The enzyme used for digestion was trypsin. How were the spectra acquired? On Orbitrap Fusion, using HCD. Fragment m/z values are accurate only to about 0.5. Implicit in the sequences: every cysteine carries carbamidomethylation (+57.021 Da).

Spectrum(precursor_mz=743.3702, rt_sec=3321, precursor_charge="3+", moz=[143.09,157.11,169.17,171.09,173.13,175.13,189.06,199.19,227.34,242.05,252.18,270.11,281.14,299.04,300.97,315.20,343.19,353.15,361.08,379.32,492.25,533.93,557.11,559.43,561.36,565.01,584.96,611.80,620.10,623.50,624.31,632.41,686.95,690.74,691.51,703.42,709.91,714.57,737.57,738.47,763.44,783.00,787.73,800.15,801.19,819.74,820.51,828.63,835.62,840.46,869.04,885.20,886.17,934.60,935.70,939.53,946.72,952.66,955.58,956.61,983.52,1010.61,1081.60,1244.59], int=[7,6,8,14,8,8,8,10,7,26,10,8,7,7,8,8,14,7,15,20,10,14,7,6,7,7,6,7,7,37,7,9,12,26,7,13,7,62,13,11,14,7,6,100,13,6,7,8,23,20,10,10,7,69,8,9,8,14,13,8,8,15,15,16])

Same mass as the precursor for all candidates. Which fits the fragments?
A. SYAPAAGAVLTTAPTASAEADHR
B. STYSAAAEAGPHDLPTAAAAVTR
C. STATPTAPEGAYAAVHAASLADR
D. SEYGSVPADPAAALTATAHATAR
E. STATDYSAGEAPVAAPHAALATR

Option: C; peptide: STATPTAPEGAYAAVHAASLADR. Matched b and y ions by option: 2 for A, 4 for B, 19 for C, 2 for D and 7 for E.

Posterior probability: 0.99
What each peak is: 175.13 -> y1, 561.36 -> y5, 281.14 -> y5++, 632.41 -> y6, 703.42 -> y7, 840.46 -> y8, 939.53 -> y9, 1010.61 -> y10, 1081.60 -> y11, 1244.59 -> y12, 686.95 -> y14++, 800.15 -> y16++, 533.93 -> y16+++, 835.62 -> y17++, 714.57 -> y22+++, 189.06 -> b2, 559.43 -> b6, 763.44 -> b16++, 157.11 -> y1-H2O, 171.09 -> b2-H2O, 242.05 -> b3-H2O, 869.04 -> b19-H2O++, 343.19 -> b4-H2O or y3-H2O, 361.08 -> y3 or b4, 934.60 -> y19++ or b20++, 737.57 -> parent-H2O+++